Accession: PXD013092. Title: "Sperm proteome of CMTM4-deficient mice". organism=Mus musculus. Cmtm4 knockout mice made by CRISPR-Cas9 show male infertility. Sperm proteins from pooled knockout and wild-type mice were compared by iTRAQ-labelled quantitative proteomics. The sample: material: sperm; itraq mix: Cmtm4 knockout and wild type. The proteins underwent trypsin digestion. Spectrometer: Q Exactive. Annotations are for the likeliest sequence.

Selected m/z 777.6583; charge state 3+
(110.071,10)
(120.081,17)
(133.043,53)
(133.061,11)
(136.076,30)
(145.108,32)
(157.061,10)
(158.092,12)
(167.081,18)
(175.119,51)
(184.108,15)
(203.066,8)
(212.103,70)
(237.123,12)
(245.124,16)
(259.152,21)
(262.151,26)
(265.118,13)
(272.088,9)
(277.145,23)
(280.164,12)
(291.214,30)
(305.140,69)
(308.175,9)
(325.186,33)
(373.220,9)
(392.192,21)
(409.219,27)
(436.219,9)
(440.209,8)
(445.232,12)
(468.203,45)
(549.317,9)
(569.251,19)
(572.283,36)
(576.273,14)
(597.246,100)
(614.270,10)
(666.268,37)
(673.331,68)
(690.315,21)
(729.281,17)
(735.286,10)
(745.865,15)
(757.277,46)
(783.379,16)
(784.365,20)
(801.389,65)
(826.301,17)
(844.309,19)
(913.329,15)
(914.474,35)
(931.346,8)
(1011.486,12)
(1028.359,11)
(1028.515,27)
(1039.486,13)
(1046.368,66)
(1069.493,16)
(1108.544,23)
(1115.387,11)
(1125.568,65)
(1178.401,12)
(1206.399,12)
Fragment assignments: 175.119 -> y1 +R; 262.151 -> y2 +S; 409.219 -> y3 +F; 572.283 -> y4 +Y; 673.331 -> y5 +T; 801.389 -> y6 +Q; 914.474 -> y7 +L; 1028.515 -> y8 +N; 1125.568 -> y9 +P; 305.140 -> b1 +(+144.10)-C(+57.02); 468.203 -> b2 +Y; 597.246 -> b3 +E; 757.277 -> b4 +C(+57.02); 844.309 -> b5 +S; 931.346 -> b6 +S; 1046.368 -> b7 +D; 1206.399 -> b8 +C(+57.02); 158.092 -> y1-NH3; 245.124 -> y2-NH3; 392.192 -> y3-NH3; 783.379 -> y6-H2O; 784.365 -> y6-NH3; 1011.486 -> y8-NH3; 1108.544 -> y9-NH3; 826.301 -> b5-H2O; 913.329 -> b6-H2O; 1028.359 -> b7-H2O; 277.145 -> a1; 440.209 -> a2; 569.251 -> a3; 729.281 -> a4; 1178.401 -> a8; 184.108 -> internal PN-CO; 203.066 -> internal SD; 212.103 -> internal PN; 237.123 -> internal TY-CO; 265.118 -> internal TY; 325.186 -> internal PNL; 120.081 -> imm(F); 133.043 -> imm(C(cam)); 136.076 -> imm(Y); 145.108 -> tag ion
Matches:
#1 (+144.10)-C(+57.02)YEC(+57.02)SSDC(+57.02)PNLQTYFSR 99%
Elemental formula: C94[13C]3H143N26[15N]O34S3
Calculated monoisotopic mass: 2329.9524 Da
Precursor mass error: +0.3 ppm
Matched intensity: 80%
Backbone bonds with an ion: 16 of 16
Neutral mass: 2329.953 Da
Order not fixed by the main ion series: none